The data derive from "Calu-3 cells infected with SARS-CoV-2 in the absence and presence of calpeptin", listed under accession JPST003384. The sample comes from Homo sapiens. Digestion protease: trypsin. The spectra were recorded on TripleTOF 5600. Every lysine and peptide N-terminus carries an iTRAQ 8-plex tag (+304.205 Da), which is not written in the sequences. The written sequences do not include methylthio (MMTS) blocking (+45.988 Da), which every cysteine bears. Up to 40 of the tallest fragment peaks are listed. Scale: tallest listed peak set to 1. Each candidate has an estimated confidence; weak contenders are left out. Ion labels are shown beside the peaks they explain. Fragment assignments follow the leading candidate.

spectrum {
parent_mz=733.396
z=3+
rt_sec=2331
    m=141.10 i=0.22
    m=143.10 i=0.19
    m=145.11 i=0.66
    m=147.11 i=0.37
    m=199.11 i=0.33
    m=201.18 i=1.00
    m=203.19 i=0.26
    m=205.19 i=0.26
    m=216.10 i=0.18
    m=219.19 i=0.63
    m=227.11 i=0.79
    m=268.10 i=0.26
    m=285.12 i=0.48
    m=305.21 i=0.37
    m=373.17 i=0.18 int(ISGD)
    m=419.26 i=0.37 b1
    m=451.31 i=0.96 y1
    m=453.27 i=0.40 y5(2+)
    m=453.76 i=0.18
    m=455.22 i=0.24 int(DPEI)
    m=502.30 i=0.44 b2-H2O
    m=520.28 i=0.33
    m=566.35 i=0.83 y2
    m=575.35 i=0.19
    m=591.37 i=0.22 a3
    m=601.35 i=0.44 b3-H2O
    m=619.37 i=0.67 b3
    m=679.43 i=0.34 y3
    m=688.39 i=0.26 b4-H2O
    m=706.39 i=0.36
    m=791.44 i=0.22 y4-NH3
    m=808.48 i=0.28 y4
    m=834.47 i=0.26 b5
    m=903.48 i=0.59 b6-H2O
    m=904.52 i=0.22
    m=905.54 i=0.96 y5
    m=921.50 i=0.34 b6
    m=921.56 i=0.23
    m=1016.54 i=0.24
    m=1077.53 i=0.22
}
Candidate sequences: {"NTVSQSISGDPEIDK": "confident"}
Modified residues: only the fixed ones
Formula: C79[13C]14H156N24[15N]2O34
Calculated mass: 2197.1688 Da
Organism: Homo sapiens
Observed mass: 2197.166 Da
Residues the ladder does not order: T2-V3, S4-Q5, I7-D10